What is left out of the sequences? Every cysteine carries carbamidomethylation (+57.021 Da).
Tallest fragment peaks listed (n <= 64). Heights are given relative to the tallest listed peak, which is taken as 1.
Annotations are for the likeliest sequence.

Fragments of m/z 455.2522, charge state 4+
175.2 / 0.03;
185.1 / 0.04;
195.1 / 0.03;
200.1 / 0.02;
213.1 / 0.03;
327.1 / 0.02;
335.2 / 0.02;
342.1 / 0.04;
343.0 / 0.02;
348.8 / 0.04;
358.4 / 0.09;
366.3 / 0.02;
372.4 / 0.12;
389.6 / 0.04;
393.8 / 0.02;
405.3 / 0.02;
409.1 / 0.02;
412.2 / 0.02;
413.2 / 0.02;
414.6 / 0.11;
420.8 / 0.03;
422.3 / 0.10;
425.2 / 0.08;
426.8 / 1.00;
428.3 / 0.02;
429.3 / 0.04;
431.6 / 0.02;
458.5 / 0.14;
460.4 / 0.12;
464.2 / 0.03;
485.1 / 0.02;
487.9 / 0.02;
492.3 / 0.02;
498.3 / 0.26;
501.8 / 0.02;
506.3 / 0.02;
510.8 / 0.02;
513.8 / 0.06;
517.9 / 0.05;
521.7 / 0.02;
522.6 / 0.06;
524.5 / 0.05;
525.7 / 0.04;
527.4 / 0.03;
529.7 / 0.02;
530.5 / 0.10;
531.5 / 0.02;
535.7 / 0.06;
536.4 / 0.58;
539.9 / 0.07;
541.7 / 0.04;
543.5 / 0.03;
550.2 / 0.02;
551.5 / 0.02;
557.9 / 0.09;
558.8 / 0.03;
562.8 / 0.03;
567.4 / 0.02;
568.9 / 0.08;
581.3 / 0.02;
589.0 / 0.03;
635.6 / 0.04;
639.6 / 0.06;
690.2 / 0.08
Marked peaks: 175.2 (y1 +R), 358.4 (y6(2+)), 414.6 (y7(2+) +L), 458.5 (y8(2+) +S), 557.9 (y10(2+) +AK), 372.4 (y10(3+)), 426.8 (y11(3+) +Y), 460.4 (y12(3+) +T), 498.3 (y13(3+) +L), 536.4 (y14(3+) +N), 213.1 (b2 +DP), 327.1 (b3 +N), 422.3 (b4-18), 185.1 (a2)
Top candidate: DPNLTYAKSLVARVDR (confidence 0.99)
PTMs: none | Formula: C79H132N24O25 | Theoretical neutral mass: 1816.9795 Da | Precursor mass error: +0.1 ppm | Share of listed intensity explained: 61% | Cleavages seen: 9 of 15 | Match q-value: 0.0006 | Protein: Phosphoglucomutase (SPBC32F12.10, O74374) | Protein positions: 253-268 | Observed mass: 1816.980 Da

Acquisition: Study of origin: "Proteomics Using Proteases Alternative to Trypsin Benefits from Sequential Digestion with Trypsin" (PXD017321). The sample originates from Schizosaccharomyces pombe OY26. Sample conditions: strain: oy26; material: whole cell lysate; extract: in-gel digest with AspN. Peptides were produced with Asp-N as the protease. MS/MS on LTQ Orbitrap Elite, fragmentation by CID. Low-resolution MS/MS; allow 0.5 m/z on fragment masses.